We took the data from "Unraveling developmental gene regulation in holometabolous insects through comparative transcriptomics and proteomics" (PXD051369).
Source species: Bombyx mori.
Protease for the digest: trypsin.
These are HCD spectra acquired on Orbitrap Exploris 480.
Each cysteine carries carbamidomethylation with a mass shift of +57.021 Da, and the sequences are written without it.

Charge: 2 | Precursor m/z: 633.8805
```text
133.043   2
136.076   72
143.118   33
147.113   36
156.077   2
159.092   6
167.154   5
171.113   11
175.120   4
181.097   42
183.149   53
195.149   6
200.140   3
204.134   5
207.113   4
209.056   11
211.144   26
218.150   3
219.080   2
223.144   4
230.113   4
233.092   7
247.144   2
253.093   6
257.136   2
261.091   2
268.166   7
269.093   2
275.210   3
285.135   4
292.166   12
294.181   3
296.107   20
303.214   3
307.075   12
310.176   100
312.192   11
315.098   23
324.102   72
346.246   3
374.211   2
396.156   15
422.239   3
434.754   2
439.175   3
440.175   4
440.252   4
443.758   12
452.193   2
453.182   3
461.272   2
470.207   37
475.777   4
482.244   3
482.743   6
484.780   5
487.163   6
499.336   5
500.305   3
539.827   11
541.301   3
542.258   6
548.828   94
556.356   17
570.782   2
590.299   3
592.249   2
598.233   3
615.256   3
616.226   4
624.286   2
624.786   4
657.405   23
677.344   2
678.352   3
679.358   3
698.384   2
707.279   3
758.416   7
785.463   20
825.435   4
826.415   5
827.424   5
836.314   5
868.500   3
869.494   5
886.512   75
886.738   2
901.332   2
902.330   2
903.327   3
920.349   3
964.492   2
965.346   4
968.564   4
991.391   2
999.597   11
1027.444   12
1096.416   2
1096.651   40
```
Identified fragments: y1+ +K = 147.113 | y2+ +R = 303.214 | y4+ +PV = 499.336 | y5+ +G = 556.356 | y6+ +T = 657.405 | y7+ +Q = 785.463 | y8+ +T = 886.512 | y8++ = 443.758 | y9+ +I = 999.597 | y9++ = 500.305 | y10+ +P = 1096.651 | y10++ = 548.828 | b2+ +AV = 171.113 | b3+ +P = 268.166 | y8-H2O+ = 868.500 | y8-H2O++ = 434.754 | y10-H2O++ = 539.827 | a2+ = 143.118 | int PIT-H2O = 294.181 | int PIT = 312.192 | int PITQ = 440.252 | int PITQT = 541.301
Candidates:
1. AVPITQTGPVRK, 0.99
Modified residues: none | Monoisotopic mass: 1265.7456 Da | Intensity explained: 37% | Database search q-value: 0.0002 | Species: Bombyx mori | Measured neutral mass: 1265.746 Da | Residues whose order the peaks leave open: A1-V2, P9-V10